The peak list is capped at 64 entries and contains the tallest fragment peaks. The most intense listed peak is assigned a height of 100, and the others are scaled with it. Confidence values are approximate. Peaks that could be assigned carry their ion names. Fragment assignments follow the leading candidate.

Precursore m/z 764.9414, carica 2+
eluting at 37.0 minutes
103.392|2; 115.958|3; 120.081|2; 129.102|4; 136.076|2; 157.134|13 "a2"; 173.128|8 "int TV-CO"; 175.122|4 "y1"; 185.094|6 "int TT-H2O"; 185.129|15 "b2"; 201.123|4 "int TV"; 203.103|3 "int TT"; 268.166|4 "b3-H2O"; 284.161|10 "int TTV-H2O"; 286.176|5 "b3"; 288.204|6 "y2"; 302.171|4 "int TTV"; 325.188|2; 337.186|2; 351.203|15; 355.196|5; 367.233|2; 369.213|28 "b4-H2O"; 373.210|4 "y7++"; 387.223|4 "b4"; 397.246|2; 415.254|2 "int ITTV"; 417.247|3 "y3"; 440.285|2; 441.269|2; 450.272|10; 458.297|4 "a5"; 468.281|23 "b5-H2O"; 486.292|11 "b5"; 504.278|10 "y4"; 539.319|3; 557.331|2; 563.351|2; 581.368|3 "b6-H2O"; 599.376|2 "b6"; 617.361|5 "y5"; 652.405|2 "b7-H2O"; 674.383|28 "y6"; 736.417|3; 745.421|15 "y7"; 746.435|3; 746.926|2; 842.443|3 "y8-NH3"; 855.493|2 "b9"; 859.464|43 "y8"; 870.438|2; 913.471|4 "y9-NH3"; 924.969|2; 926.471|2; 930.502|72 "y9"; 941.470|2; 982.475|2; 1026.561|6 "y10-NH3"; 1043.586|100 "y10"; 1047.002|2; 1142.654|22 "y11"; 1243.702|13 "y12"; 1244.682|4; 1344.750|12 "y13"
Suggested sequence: AITTVLANAGLSELR, confident
PTMs: none | Formula: C66H117N19O22 | Monoisotopic mass: 1527.8621 Da | Mass error: +4.0 ppm | From protein: Elongation factor Tu (tuf, F0RA37) | Location: 31-45 | Taxon: Cellulophaga lytica | Cleavage: one end was not made by the enzyme | Order not shown by the fragments: A1-I2

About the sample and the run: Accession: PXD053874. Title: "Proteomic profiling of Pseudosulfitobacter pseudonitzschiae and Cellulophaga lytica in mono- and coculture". Species listed for the study: Cellulophaga lytica and Pseudosulfitobacter pseudonitzschiae. Enzyme: trypsin. Note that the data were acquired on Orbitrap Exploris 480 with HCD fragmentation.